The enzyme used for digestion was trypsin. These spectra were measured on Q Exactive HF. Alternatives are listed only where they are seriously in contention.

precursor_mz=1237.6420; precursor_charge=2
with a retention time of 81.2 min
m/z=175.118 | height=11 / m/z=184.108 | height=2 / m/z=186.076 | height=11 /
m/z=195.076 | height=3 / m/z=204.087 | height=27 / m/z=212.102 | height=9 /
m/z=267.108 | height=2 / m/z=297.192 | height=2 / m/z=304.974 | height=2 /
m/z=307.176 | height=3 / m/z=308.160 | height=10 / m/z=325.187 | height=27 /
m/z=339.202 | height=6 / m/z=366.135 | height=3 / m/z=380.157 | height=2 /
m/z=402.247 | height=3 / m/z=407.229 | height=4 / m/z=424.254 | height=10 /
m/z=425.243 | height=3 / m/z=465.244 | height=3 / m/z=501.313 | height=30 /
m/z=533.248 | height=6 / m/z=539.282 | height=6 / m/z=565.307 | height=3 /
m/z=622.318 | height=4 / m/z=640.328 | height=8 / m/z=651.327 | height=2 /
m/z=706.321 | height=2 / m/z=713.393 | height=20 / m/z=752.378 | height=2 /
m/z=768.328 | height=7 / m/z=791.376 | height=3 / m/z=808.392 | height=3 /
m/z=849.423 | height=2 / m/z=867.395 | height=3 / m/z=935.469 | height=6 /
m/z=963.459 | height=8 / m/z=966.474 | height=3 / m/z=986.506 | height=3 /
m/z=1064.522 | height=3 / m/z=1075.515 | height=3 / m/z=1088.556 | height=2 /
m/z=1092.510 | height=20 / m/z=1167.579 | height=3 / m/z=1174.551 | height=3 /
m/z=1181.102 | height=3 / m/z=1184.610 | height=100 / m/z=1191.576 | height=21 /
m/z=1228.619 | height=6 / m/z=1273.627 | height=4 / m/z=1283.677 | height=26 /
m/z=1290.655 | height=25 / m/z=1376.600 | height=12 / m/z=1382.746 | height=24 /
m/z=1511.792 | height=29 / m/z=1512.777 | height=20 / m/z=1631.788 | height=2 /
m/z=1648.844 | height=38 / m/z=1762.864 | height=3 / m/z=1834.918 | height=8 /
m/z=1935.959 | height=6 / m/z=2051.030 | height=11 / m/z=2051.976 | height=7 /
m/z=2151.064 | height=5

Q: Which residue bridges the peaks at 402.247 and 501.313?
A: The gap equals 99.066 and corresponds to valine (V), which has a residue mass of 99.068.

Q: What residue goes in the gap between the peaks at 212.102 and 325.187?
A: The residue mass of leucine or isoleucine (L/I) is 113.084, which matches the gap of 113.085.

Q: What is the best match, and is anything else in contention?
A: NPLVDTWHEVVPTC[Carbamidomethyl]LPDVNLR
Probability: 90%
Competing matches: none close

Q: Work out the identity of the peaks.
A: 175.118: y1, 184.108: a2, 195.076: b2-NH3, 212.102: b2, 267.108: int HE, 297.192: a3, 307.176: b3-H2O, 308.160: b3-NH3, 325.187: b3, 402.247: y3, 407.229: b4-NH3, 424.254: b4, 465.244: int HEVV, 501.313: y4, 539.282: b5, 622.318: b6-H2O, 640.328: b6, 713.393: y6, 808.392: b7-H2O, 935.469: a8, 963.459: b8, 986.506: y8, 1092.510: b9, 1167.579: y10-NH3, 1174.551: b10-NH3, 1184.610: y10, 1191.576: b10, 1228.619: parent-H2O++, 1273.627: b11-NH3, 1283.677: y11, 1290.655: b11, 1382.746: y12, 1511.792: y13, 1648.844: y14, 1834.918: y15, 1935.959: y16

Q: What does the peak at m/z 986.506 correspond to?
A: m/z 986.506: y8, the last 8 residues (CLPDVNLR), charge 1+.

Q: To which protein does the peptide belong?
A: Reelin (DPMN_131701, A0A9D4FR46), residues 1977 to 1997.